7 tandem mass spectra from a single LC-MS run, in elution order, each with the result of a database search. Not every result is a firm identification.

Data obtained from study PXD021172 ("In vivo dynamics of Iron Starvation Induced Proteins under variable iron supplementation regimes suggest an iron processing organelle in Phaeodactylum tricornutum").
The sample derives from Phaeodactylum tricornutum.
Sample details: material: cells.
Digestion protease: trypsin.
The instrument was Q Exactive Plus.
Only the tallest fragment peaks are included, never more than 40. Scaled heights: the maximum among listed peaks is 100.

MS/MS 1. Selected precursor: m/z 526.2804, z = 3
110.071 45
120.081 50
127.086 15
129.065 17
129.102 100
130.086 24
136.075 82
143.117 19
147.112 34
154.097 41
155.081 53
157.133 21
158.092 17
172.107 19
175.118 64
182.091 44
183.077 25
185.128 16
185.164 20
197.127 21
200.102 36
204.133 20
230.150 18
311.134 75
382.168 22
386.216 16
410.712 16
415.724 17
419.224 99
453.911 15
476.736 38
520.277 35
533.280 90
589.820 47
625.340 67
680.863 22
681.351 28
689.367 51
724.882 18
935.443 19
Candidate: QAQAIIDAAH[Oxidation]RPNR [70%]; another sequence or form [30%]
Observed mass: 1575.819 Da
Peak labels: 419.224: y7^2, 533.280: y9^2, 311.134: b3-NH3, 625.340: y11^2, 175.118: y1, 689.367: y12^2, 589.820: y10^2, 110.071: imm H, 182.091: b2-H2O, 476.736: y8^2, 200.102: b2, 520.277: parent-H2O^3, 183.077: b2-NH3, 382.168: b4-NH3, 157.133: int. AI-CO, 935.443: y8-NH3, 172.107: a2, 724.882: y13^2, 158.092: y1-NH3, 386.216: y3, 410.712: y7-NH3^2, 185.128: int. AI

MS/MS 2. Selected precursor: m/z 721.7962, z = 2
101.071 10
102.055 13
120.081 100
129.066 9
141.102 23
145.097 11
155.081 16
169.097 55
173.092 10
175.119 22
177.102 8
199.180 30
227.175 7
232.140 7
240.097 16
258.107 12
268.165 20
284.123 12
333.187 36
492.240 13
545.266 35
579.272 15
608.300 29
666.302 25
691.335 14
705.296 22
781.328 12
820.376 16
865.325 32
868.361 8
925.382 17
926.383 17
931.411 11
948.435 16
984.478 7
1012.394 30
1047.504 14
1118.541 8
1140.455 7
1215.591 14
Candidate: ATEQFC[Carbamidomethyl]C[Carbamidomethyl]PDTGR selected as M+1 [99%]
Formula: C57H88N18O22S2; Source protein: Cell surface protein (PHATRDRAFT_49272, B7GA22); Taxon: Phaeodactylum tricornutum; Observed mass: 1441.578 Da (M+1 peak)
Peak labels: 120.081: imm F, 333.187: y3, 545.266: y5, 865.325: y7, 1012.394: y8, 175.119: y1, 705.296: y6, 240.097: int. EQ-H2O, 155.081: b2-H2O, 102.055: imm E, 258.107: int. EQ, 284.123: b3-H2O, 145.097: a2, 173.092: b2, 101.071: imm Q, 232.140: y2, 1140.455: y9

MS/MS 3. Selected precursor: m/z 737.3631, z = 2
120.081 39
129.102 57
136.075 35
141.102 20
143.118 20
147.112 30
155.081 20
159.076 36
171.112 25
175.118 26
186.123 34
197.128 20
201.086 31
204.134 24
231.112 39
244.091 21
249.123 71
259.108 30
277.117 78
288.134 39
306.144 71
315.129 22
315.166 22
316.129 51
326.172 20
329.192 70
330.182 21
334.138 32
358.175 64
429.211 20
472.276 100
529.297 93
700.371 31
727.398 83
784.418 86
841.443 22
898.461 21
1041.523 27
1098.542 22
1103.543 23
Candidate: EFVAENPGTPVE[Carbamidomethyl]K [70%]; another sequence or form [30%]
Observed mass: 1472.712 Da
Peak labels: 529.297: y4, 784.418: y7, 277.117: b2, 249.123: a2, 358.175: b3-H2O, 129.102: y1-H2O, 120.081: imm F, 259.108: b2-H2O, 147.112: y1, 315.129: int. AEN, 1098.542: y10, 315.166: y2-H2O, 898.461: y8, 429.211: b4-H2O

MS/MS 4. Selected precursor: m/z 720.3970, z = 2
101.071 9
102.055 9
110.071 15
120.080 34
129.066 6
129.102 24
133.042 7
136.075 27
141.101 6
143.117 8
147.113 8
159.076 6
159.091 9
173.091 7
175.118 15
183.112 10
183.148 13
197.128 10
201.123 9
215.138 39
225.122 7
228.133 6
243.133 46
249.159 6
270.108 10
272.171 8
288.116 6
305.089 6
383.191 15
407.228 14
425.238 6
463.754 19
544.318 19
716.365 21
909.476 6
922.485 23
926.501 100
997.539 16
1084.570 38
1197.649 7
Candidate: no confident match
Observed mass: 1438.779 Da

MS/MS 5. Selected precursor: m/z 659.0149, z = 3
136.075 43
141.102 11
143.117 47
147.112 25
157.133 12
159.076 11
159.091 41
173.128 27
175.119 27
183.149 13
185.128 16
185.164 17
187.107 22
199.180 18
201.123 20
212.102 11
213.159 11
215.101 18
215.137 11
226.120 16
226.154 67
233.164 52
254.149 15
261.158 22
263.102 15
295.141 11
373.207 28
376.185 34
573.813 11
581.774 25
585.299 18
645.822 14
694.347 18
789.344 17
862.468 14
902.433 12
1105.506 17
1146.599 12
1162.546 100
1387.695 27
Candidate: LFDVLPKPYLNE[Carbamidomethyl]EQGR [35%]; LFDVLPKPYLNEE[Carbamidomethyl]QGR [35%]; another sequence or form [30%]
Observed mass: 1974.023 Da
Peak labels for the leading candidate: 1162.546: y9, 226.154: int. PK, 233.164: a2, 136.075: imm Y, 376.185: b3, 1387.695: y11, 175.119: y1, 581.774: y9^2, 187.107: int. DV-CO, 261.158: b2, 694.347: y11^2, 215.101: int. DV, 185.164: int. VL-CO, 789.344: y6, 263.102: int. FD, 645.822: y10^2, 902.433: y7, 213.159: int. VL

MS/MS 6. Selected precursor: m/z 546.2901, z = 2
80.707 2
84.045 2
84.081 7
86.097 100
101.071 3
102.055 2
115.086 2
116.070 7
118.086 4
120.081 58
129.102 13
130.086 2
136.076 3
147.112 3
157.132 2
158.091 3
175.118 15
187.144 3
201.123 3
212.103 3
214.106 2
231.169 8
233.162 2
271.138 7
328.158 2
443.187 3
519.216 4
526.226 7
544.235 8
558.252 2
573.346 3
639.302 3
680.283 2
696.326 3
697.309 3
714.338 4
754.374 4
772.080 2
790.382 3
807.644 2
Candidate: [Carbamidomethyl]-VNGDTLGFLV [70%]; another sequence or form [30%]
Observed mass: 1090.566 Da
Peak labels: 86.097: imm L/I, 120.081: imm F, 129.102: a1, 231.169: y2, 544.235: b5, 271.138: b2, 526.226: b5-H2O, 714.338: b7, 118.086: y1, 443.187: b4, 639.302: b6-H2O, 696.326: b7-H2O, 697.309: b7-NH3, 328.158: b3

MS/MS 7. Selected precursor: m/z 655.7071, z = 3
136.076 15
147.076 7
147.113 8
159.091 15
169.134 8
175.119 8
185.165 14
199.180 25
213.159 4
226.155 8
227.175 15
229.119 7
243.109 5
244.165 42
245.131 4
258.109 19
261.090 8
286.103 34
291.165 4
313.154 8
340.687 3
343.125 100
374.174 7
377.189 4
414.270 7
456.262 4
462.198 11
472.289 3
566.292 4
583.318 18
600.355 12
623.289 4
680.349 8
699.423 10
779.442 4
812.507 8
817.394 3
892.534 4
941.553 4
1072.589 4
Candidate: LVQNQPVLMELVWGLPK selected as M+1 [99%]
Formula: C92H150N22O23S; Source protein: PA domain-containing protein (PHATRDRAFT_46131, B7G059); Taxon: Phaeodactylum tricornutum; Observed mass: 1964.099 Da (M+1 peak)
Peak labels: 244.165: y2, 583.318: b5, 159.091: imm W, 185.165: a2, 600.355: y5, 699.423: y6, 147.113: y1, 812.507: y7, 226.155: y2-H2O, 374.174: int. LME, 414.270: y4, 941.553: y8, 566.292: b5-NH3, 213.159: b2, 1072.589: y9, 779.442: b7, 456.262: int. LVWG, 892.534: b8